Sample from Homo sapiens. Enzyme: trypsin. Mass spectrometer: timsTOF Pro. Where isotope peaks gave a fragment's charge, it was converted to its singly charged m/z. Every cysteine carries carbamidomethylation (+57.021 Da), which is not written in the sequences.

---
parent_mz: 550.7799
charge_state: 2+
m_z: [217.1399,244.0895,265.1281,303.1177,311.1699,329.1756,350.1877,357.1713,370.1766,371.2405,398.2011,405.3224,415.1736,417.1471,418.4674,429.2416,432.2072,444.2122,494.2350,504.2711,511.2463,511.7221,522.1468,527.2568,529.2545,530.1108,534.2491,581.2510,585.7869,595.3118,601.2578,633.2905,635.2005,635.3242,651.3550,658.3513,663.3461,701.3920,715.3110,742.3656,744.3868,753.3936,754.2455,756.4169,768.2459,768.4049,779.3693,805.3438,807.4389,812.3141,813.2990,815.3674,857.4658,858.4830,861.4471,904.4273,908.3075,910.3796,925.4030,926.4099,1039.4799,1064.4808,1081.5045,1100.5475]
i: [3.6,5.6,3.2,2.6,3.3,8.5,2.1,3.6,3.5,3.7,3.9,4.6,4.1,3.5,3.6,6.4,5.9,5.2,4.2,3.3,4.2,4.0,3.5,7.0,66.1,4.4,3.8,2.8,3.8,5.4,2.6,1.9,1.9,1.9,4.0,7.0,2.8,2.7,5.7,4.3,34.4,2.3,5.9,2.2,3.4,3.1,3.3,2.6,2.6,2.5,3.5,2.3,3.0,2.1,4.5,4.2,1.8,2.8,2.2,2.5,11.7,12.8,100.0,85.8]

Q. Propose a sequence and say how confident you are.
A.
1. GADLSKPPCR 99%

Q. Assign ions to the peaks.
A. 244.0895 = b3; 329.1756 = y5^2; 357.1713 = b4; 415.1736 = y3-NH3; 429.2416 = y7^2; 432.2072 = y3; 444.2122 = b5; 511.2463 = y4-H2O; 529.2545 = y4; 651.3550 = b7-H2O; 744.3868 = y6; 857.4658 = y7; 1100.5475 = parent

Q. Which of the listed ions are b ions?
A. b3, b4 and b5.